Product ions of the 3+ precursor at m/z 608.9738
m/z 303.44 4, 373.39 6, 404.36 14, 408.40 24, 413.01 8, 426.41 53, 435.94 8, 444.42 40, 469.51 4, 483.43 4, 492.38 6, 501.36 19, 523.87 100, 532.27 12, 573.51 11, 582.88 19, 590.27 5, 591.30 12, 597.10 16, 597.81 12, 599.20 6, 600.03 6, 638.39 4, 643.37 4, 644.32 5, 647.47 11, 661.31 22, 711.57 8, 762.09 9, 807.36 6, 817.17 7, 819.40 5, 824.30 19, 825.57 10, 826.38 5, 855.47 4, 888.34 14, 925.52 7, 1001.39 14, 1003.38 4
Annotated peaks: b8^2 444.42 | y5 661.31 | b10^2 582.88 | y6 824.30 | b9^2 501.36 | y3 404.36 | b8 888.34 | b9 1001.39 | y4 532.27 | b11^2 647.47 | b13^2 762.09 | b8-18^2 435.94 | b12^2 711.57 | b9-18^2 492.38 | y6-17 807.36 | y5-17 644.32 | y7^2 469.51 | b11-18^2 638.39 | y5-18 643.37
Proposed sequence: TRLDETTALYEQTQR
Estimated confidence: confident
Other contenders: none
Molecular formula: C76H125N23O29
Calculated mass: 1823.9014 Da
Precursor error: -1.0 ppm
Explained intensity: 44%
From protein: Uncharacterized protein (BEMITA_LOCUS10626, A0A9P0AJV3)
Residues: 42-56
Protein's organism: Bemisia tabaci
Precursor neutral mass: 1823.900 Da
Order not fixed by the main ion series: T1-A8, Q14-R15

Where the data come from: Species sampled: Bemisia tabaci. Sample conditions: material: whole adult insects; medium: cotton seedlings. The peptides come from proteins digested with trypsin. Acquisition instrument: LTQ Orbitrap Velos. Expect fragment mass errors of up to 0.5 m/z.